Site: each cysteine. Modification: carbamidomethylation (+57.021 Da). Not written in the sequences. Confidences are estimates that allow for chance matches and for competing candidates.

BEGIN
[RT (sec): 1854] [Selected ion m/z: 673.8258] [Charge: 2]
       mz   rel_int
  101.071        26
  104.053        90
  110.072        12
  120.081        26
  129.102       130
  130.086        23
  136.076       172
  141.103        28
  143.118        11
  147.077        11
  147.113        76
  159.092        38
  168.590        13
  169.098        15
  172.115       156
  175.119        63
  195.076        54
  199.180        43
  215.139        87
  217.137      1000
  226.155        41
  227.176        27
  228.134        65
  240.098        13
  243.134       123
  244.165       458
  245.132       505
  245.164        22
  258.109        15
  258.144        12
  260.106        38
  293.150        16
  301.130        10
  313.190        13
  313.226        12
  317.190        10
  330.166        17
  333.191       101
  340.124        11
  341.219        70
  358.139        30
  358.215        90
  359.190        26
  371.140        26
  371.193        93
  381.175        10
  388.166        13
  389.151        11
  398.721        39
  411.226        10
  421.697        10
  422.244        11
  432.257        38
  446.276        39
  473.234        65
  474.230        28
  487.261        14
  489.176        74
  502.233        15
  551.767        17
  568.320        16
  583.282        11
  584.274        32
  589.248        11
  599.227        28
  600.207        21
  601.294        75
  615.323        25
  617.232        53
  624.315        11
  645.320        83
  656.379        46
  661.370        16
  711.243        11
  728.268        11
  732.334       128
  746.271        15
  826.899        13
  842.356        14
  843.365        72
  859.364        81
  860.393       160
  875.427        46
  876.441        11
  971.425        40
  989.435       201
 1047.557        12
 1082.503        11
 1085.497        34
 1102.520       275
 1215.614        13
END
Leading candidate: MILEQMQNDPK
Match confidence: 99%
Alternatives: n/a
PTMs: none
Calculated monoisotopic mass: 1345.6370 Da
Intensity explained: 71%
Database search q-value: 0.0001
Source protein: Stress-induced-phosphoprotein 1 (PSYICH_LOCUS12212, A0A9P0D9B6)
Protein positions: 511-521
Species: Psylliodes chrysocephalus
Neutral mass: 1345.637 Da
Ion assignments: imm Q (101.071), imm M (104.053), y1-18 (129.102), y1-17 (130.086), y1 (147.113), internal IL-28 (199.180), internal LE-28 (215.139), a2 (217.137), y2-18 (226.155), internal IL (227.176), internal EQ-18 (240.098), internal LE (243.134), y2 (244.165), b2 (245.132), internal EQ (258.109), internal QM (260.106), internal QND (358.139), b3 (358.215), y3 (359.190), internal EQM-18 (371.140), internal LEQ (371.193), internal QMQ (388.166), internal EQM (389.151), y7-18^2 (421.697), y4 (473.234), b4 (487.261), internal MQND (489.176), internal LEQM (502.233), y9^2 (551.767), y5-18 (583.282), y5 (601.294), b5 (615.323), y6 (732.334), y7-17 (843.365), y7 (860.393), b8-17 (971.425), y8 (989.435), y9 (1102.520), y10 (1215.614)

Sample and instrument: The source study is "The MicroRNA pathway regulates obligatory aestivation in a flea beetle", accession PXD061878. Material from Psylliodes chrysocephalus was analysed. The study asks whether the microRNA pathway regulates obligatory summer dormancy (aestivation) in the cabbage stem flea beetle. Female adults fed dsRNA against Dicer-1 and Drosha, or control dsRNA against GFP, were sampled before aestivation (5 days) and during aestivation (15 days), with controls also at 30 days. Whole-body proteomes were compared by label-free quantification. Sample conditions: material: whole body, adult females (pool of 4). Protease used: trypsin. Recorded with HCD fragmentation (instrument: Q Exactive).